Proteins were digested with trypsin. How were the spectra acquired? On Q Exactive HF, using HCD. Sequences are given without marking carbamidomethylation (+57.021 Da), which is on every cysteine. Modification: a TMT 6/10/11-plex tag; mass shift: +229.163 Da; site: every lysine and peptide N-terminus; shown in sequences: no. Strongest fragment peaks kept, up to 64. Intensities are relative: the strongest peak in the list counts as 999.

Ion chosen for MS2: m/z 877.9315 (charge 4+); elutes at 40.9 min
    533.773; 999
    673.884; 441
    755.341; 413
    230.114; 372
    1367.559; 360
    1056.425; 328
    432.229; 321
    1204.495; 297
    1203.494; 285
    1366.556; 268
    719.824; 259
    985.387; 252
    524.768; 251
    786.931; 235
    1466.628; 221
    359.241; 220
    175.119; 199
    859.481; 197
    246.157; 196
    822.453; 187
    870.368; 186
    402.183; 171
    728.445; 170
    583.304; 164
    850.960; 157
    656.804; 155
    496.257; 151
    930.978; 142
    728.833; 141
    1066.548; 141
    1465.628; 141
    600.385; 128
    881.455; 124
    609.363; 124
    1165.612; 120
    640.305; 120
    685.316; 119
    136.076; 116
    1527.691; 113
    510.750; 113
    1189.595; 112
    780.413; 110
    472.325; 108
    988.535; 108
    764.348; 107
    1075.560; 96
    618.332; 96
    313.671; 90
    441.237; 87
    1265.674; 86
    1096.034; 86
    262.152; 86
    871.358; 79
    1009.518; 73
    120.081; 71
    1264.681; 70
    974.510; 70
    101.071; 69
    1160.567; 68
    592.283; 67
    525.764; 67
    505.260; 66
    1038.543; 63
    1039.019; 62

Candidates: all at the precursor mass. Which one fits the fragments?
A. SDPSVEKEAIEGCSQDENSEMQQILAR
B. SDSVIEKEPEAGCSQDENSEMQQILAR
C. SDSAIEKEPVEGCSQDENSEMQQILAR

B, SDSVIEKEPEAGCSQDENSEMQQILAR.

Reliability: 0.99
Peak identities: y1 (175.119) | y2 (246.157) | y3 (359.241) | y4 (472.325) | y5 (600.385) | y6 (728.445) | y7 (859.481) | y8 (988.535) | y9 (1075.560) | y10 (1189.595) | b2 (432.229) | b4 (618.332) | b7^2 (609.363) | b8^2 (673.884) | b10^2 (786.931) | b11^2 (822.453) | b12^2 (850.960) | b13^2 (930.978) | b16^2 (1096.034) | b17^2 (1160.567) | imm Q (101.071)
Likely interfering peptide: DSPPPGTQGVVYFADDDNTYSR (3+), giving y2 (262.152) | y5 (640.305) | b6 (780.413) | b7 (881.455) | y8 (985.387) | b8 (1009.518) | y9 (1056.425) | b10 (1165.612) | y10 (1203.494) | b11 (1264.681) | y11 (1366.556) | y12 (1465.628)